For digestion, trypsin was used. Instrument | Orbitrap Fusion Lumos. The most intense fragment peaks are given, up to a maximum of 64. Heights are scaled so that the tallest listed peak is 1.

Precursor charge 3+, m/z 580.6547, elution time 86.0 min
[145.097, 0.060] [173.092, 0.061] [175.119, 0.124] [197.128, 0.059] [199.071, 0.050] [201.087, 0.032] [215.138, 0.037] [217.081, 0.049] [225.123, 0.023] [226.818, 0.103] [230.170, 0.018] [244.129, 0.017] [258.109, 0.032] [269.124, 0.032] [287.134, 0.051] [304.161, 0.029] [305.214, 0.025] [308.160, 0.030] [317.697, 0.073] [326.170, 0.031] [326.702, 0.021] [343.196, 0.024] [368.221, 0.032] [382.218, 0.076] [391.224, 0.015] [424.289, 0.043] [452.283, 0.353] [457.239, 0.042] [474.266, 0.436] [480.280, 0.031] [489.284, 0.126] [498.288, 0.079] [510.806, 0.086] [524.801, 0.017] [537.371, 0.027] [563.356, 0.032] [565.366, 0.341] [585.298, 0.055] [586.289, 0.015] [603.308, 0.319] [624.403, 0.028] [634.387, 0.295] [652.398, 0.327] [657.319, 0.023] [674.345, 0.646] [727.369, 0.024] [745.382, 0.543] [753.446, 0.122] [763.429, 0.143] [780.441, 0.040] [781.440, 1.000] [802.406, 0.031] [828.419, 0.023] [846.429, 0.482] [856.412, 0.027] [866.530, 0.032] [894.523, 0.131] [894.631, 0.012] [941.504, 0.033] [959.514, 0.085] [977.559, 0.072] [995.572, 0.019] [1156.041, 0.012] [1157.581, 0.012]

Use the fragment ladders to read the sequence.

Precursor neutral mass is 1738.942 Da (m/z 580.6547, charge state 3+).

The y series goes from the C-terminus, and its starting value is water plus a proton (19.018):
y1 175.119: +156.101 = R
y2 304.161: +129.042 = E
y4 474.266: +170.105 = a gap (could be A + V, or G + L/I, in either order)
y5 603.308: +129.042 = E
y6 674.345: +71.037 = A
y7 745.382: +71.037 = A
y8 846.429: +101.047 = T
y9 959.514: +113.085 = L/I
Remainder from the last y ion to MH+: 780.44 = a gap, not read here

b series, read from the N-terminus, beginning at a proton (1.007):
b1 452.283: +451.276 = F with the terminal +304.21
b2 565.366: +113.083 = L/I
b3 652.398: +87.032 = S
b4 781.440: +129.042 = E
b5 894.523: +113.083 = L/I
b6 995.572: +101.049 = T

Putting the steps together: (+304.21)-FLSELTAAE{170.105}ER. This is not a full sequence. L is written for L/I.

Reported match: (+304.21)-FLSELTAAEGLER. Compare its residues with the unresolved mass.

170.105: GL, 170.106 by calculation
The peptide's calculated mass is 1738.943 Da.

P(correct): 0.99
What each peak is:
y1: 175.119
y2: 304.161
y4: 474.266
y5: 603.308
y6: 674.345
y7: 745.382
y8: 846.429
y9: 959.514
b1: 452.283
b2: 565.366
b3: 652.398
b4: 781.440
b5: 894.523
b6: 995.572
y2-17: 287.134
y4-17: 457.239
y5-18: 585.298
y6-17: 657.319
y7-18: 727.369
y8-18: 828.419
y9-18: 941.504
y11-18: 1157.581
b3-18: 634.387
b4-18: 763.429
b6-18: 977.559
a1: 424.289
a2: 537.371
a3: 624.403
a4: 753.446
a5: 866.530
internal TA-28: 145.097
internal TA: 173.092
internal LT-18: 197.128
internal SE-18: 199.071
internal AE: 201.087
internal LT: 215.138
internal SE: 217.081
internal TAA: 244.129
internal AEG: 258.109
whole tag: 305.214